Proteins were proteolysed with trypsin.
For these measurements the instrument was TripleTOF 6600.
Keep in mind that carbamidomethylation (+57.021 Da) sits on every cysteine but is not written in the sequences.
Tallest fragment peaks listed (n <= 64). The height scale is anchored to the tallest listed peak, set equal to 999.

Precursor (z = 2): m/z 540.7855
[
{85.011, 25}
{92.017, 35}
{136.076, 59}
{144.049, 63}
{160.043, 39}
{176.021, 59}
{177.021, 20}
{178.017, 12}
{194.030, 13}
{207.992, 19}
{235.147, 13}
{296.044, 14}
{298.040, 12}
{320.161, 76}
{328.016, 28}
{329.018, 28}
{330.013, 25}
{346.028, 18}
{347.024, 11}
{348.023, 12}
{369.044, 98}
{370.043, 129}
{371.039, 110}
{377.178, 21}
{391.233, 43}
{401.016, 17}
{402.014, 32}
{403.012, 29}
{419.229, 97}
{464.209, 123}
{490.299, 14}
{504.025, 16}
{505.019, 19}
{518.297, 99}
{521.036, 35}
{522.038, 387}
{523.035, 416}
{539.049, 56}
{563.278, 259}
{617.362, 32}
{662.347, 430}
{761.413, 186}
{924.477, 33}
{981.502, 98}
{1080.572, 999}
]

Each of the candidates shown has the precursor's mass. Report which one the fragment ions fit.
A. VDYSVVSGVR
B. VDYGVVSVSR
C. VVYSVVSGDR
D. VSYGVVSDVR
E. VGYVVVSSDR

Best fit: E
Count of matched b and y ions: 1 for A, 1 for B, 1 for C, 1 for D and 11 for E.

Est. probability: 0.99
Ion assignments: y3+ = 377.178, y4+ = 464.209, y5+ = 563.278, y6+ = 662.347, y7+ = 761.413, y8+ = 924.477, y9+ = 981.502, b3+ = 320.161, b4+ = 419.229, b5+ = 518.297, b6+ = 617.362, a4+ = 391.233, a5+ = 490.299, prec+ = 1080.572, Imm-Y = 136.076